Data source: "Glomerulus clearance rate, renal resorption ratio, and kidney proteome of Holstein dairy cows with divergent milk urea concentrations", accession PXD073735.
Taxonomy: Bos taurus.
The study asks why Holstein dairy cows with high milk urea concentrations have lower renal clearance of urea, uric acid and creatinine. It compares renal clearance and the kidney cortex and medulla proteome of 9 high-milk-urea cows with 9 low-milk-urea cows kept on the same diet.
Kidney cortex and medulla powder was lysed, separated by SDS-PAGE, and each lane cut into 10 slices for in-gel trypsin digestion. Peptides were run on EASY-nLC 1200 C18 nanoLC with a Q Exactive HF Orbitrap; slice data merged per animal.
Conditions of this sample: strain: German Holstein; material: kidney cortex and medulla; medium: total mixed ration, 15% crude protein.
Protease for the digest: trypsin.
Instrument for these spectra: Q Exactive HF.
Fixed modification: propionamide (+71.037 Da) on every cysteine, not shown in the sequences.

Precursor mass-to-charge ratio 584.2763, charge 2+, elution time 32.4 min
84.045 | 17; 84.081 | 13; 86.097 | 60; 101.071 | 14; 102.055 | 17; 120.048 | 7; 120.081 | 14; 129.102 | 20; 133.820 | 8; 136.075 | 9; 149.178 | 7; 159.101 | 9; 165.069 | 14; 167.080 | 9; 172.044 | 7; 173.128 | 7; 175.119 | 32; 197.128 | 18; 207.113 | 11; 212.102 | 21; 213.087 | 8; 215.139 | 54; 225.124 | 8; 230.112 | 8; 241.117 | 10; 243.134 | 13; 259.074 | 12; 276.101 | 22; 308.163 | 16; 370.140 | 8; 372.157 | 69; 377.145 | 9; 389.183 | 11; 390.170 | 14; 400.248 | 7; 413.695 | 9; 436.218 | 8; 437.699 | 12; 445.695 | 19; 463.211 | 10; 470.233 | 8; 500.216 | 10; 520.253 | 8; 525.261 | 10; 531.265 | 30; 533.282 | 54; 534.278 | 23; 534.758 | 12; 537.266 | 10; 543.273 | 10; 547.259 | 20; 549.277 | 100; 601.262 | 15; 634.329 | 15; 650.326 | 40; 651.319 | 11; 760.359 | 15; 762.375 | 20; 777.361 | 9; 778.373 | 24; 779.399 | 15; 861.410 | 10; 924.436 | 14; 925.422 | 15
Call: ELM(+15.99)QTP(+15.99)NFR (70%)
Fragment ions:
y1 +R: 175.119
y4 +P(+15.99)NF: 549.277
y5 +T: 650.326
y7 +M(+15.99)Q: 925.422
y7^2+: 463.211
b2 +EL: 243.134
b3 +M(+15.99): 390.170
y4-H2O: 531.265
b2-H2O: 225.124
b3-H2O: 372.157
b4-H2O: 500.216
b5-H2O: 601.262
a1: 102.055
a2: 215.139
int(QT-H2O): 212.102
int(QT): 230.112
int(M(+15.99)Q): 276.101
int(LM(+15.99)Q): 389.183
immonium E-H2O: 84.045
immonium L/I: 86.097
immonium Q: 101.071
immonium F: 120.081